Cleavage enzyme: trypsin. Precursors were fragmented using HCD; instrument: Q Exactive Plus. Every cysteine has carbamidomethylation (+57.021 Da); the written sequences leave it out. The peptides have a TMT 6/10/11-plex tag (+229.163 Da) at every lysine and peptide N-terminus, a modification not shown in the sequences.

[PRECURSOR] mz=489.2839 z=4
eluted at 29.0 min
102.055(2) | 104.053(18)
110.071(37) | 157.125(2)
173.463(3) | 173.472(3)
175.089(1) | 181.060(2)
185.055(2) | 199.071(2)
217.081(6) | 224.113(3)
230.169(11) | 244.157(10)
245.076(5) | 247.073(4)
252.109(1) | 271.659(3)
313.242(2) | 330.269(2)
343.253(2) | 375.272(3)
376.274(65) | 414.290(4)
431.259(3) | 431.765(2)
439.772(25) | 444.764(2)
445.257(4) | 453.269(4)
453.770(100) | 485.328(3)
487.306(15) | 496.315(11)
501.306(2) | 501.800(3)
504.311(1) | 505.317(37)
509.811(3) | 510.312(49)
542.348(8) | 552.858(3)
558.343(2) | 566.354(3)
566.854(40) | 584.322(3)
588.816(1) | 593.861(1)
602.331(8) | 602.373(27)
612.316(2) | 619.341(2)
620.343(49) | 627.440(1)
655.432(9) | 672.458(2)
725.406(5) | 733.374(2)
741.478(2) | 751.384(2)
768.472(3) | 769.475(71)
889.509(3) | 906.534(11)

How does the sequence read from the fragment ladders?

Taking the precursor at m/z 489.2839 with its charge of 4+, we get a neutral mass of 1953.106 Da.

y series, reading in from the C-terminus, initial value water plus a proton (19.018):
y1 376.274: +357.256 = K(+229.16)
y2 505.317: +129.043 = E
y3 620.343: +115.026 = D
y4 751.384: +131.041 = M
Gap between the last y ion and the whole peptide (MH+): 1202.73 = a gap (residues unknown)

The b-ion series, read from the N-terminus, with a start of 1.007 (one proton):
b1 343.253: +342.246 = L/I with the terminal +229.16
b2 414.290: +71.037 = A
b3 485.328: +71.038 = A
b4 542.348: +57.020 = G
b5 655.432: +113.084 = L/I
b6 769.475: +114.043 = N
b7 906.534: +137.059 = H

Given the precursor mass, the b ion at 906.534 and the y ion at 751.384 break bonds that are 297.20 apart: a gap (residues unknown)

Together the steps give LAAGLNH<297.20>MDEK, with each open stretch written as its mass. Leu and Ile weigh the same, so both are written L.

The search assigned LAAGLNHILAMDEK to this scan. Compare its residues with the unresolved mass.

ILA weighs 297.205, for the gap of 297.20.
Its calculated mass is 1953.112 Da, and the precursor gives 1953.106.

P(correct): 0.99
Annotated peaks: 102.055 (immonium E), 104.053 (immonium M), 110.071 (immonium H), 217.081 (DE-CO internal), 224.113 (NH-CO internal), 230.169 (tag ion), 244.157 (y2-H2O 2+), 245.076 (DE internal), 247.073 (MD internal), 252.109 (NH internal), 343.253 (b1), 376.274 (y1), 414.290 (b2), 444.764 (b7-H2O 2+), 445.257 (b7-NH3 2+), 453.770 (b7 2+), 485.328 (b3), 487.306 (y2-H2O), 501.306 (b8-H2O 2+), 501.800 (b8-NH3 2+), 505.317 (y2), 510.312 (b8 2+), 542.348 (b4), 558.343 (b9-NH3 2+), 566.854 (b9 2+), 584.322 (y8-H2O 2+), 593.861 (b10-NH3 2+), 602.331 (y3-H2O), 602.373 (b10 2+), 620.343 (y3), 627.440 (a5), 655.432 (b5), 725.406 (b12 2+), 733.374 (y4-H2O), 741.478 (a6), 751.384 (y4), 769.475 (b6), 889.509 (b7-NH3), 906.534 (b7)